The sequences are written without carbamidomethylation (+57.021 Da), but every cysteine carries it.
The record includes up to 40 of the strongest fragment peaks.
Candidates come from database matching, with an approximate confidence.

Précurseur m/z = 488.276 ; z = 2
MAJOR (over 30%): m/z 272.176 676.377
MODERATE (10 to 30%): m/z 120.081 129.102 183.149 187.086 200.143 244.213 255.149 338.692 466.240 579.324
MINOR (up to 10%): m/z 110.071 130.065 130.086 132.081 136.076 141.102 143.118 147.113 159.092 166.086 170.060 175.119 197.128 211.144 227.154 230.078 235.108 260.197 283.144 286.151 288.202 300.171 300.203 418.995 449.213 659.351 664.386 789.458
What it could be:
  WIPLYQR - 0.99
PTMs: none; Calculated monoisotopic mass: 974.5338 Da; Intensity explained: 61%; Backbone bonds with an ion: 5 of 6; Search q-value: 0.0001; Protein's organism: Entamoeba histolytica; Observed mass: 974.537 Da; Order taken from the database: Y5-Q6
Labelled peaks: 136.076 is immonium Y; 159.092 is immonium W; 175.119 is y1; 183.149 is int(IP-CO); 211.144 is int(IP); 272.176 is a2; 286.151 is y2-NH3; 300.171 is b2; 338.692 is y5++; 449.213 is y3-NH3; 466.240 is y3; 579.324 is y4; 659.351 is y5-NH3; 676.377 is y5; 789.458 is y6

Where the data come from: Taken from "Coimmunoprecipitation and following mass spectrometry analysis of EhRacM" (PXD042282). The material is from Entamoeba histolytica HM-1:IMSS. Sample details: strain: HM-1:IMSS; material: trophozoites; genotype: empty vector (pEhEx-HA mock); treatment: DSP crosslinking; medium: BIS medium; extract: anti-HA co-immunoprecipitation eluate. The enzyme used for digestion was trypsin. Analysis was carried out on Orbitrap Fusion Lumos.